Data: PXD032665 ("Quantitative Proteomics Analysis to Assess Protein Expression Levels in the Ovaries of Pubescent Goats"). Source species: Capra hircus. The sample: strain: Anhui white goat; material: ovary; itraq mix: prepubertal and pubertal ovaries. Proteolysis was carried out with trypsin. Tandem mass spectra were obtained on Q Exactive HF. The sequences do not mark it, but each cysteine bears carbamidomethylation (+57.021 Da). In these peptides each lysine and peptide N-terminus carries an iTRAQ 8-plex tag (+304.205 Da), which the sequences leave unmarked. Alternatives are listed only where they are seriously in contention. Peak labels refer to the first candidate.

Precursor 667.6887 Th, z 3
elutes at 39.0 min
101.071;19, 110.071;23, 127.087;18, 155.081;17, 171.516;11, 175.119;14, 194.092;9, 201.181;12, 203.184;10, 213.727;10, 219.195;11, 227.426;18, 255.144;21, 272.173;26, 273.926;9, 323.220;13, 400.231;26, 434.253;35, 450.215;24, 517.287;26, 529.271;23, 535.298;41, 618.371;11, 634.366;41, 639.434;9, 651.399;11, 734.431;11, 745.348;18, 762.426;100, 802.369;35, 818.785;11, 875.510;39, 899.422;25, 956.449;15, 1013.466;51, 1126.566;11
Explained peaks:
175.12	y1
272.17	y2
400.23	y4
529.27	y5
745.35	y7
802.37	y8
899.42	y9
450.22	y9²⁺
956.45	y10
1013.47	y11
1126.57	y12
434.25	b1
535.30	b2
634.37	b3
762.43	b4
875.51	b5
255.14	y2-NH3
517.29	b2-H2O
734.43	a4
127.09	internal GP-CO
155.08	internal GP
101.07	imm Q
Sequence: ETVQLLGGPGSEEGAPR
Conf.: 99%
Monoisotopic mass: 2000.0481 Da; Matched intensity: 79%; Cleavages seen: 14 of 16; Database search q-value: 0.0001; Protein match: (3R)-3-hydroxyacyl-CoA dehydrogenase (HSD17B8, A0A452F211); Protein's organism: Capra hircus; Neutral mass: 2000.044 Da; Order not shown by the fragments: S11-E12, G14-A15